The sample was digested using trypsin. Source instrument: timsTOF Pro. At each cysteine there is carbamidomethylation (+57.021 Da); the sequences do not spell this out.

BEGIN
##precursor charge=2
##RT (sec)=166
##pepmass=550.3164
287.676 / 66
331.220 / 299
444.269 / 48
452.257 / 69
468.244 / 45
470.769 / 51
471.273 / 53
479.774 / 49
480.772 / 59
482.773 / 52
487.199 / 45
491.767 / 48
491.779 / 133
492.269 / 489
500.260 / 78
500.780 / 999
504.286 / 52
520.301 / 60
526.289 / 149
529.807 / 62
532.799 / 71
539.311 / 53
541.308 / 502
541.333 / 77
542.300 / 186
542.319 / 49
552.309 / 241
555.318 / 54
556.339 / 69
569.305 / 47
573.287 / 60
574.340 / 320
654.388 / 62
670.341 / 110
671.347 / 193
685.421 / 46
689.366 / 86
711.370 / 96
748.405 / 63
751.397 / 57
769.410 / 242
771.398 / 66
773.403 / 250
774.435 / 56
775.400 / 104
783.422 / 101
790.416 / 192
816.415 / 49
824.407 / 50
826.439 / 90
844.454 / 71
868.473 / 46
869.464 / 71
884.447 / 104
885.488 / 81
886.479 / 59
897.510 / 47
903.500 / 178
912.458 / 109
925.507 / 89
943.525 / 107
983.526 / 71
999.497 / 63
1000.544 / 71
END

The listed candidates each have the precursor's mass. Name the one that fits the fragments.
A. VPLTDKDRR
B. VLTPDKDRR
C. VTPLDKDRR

A: VPLTDKDRR.

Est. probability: 99%
Fragment annotation: y2 at 331.220; y4 at 574.340; y4++ at 287.676; y5 at 689.366; y6 at 790.416; y7 at 903.500; y7++ at 452.257; y8 at 1000.544; y8++ at 500.780; b5 at 526.289; b6 at 654.388; b7 at 769.410; b8 at 925.507; y4-H2O at 556.339; y5-H2O at 671.347; y6-NH3 at 773.403; y7-H2O at 885.488; y7-NH3 at 886.479; y8-NH3 at 983.526; y8-H2O++ at 491.779; y8-NH3++ at 492.269; b7-H2O at 751.397; a8 at 897.510; p-H2O++ at 541.308; int PLTDK at 555.318; int PLTDKD at 670.341